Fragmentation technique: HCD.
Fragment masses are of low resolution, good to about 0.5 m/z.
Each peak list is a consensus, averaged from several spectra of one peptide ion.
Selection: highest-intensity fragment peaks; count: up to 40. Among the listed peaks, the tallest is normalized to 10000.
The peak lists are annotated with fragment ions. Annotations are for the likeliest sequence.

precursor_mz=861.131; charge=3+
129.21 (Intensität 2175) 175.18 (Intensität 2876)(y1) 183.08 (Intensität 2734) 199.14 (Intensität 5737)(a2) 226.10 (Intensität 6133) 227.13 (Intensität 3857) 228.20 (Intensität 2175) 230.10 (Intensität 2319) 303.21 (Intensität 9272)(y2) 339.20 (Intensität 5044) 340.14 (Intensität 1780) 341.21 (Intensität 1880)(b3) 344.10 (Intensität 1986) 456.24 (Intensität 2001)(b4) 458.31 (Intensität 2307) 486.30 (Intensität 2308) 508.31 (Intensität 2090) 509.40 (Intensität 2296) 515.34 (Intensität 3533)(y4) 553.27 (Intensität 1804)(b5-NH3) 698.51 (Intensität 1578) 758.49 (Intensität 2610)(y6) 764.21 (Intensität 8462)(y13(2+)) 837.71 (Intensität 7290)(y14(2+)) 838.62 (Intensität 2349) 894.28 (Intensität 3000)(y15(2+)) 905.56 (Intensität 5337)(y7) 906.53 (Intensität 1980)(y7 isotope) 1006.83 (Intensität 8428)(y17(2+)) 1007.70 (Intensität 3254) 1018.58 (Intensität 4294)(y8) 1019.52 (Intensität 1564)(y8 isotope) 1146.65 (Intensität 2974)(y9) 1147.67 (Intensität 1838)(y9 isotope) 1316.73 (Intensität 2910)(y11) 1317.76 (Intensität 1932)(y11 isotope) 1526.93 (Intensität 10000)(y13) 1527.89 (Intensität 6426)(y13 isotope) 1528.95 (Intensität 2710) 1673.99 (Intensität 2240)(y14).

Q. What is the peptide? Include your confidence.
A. LLNDNPQLFPLGLQLFNEPDKR (very strong)